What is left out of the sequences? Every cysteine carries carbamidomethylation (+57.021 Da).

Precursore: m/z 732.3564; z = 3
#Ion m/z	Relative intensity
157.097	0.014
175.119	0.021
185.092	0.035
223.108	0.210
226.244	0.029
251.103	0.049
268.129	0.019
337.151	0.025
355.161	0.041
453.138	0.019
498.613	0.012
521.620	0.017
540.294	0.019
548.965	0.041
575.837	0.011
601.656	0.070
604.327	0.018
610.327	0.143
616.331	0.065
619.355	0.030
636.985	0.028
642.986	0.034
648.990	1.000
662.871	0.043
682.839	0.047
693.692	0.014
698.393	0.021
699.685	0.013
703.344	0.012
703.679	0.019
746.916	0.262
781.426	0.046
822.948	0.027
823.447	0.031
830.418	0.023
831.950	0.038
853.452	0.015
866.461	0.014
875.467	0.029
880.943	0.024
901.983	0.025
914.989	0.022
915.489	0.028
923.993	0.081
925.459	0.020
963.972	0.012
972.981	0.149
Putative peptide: SYPSTS[Phospho]PASSSAVTGPPRPIR
Reliability: high
Next best: -
Modifications: phosphorylation on S6; Chemical formula: C91H148N27O34P; Theoretical neutral mass: 2194.0420 Da; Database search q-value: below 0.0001; Neutral mass: 2194.047 Da; Order taken from the database: P3-S4, S11-I20
Interpreted peaks: 648.990 y19^3 | 746.916 y15^2 | 223.108 a2 | 972.981 y19^2 | 923.993 y19-H3PO4^2 | 251.103 b2 | 781.426 y16-H3PO4^2 | 662.871 y13^2 | 831.950 y17-H3PO4^2 | 619.355 y12^2 | 875.467 y18-H3PO4^2 | 880.943 y17^2 | 830.418 y16^2 | 698.393 y14^2 | 175.119 y1 | 703.679 y20^3 13C | 453.138 internal-PSTS[Phospho] | 703.344 y20^3 | 963.972 y19-H2O^2 | 575.837 y11^2

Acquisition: The sample originates from Arabidopsis thaliana. Sample details: strain: Col-0; genotype: wild type; material: shoot; treatment: abscisic acid (ABA); dose: 50 µM; time: 90 min; extract: phosphopeptide enrichment (HAMMOC). Enzymatic digestion was performed using trypsin. Instrument used: Q Exactive. Fragmentation used: HCD.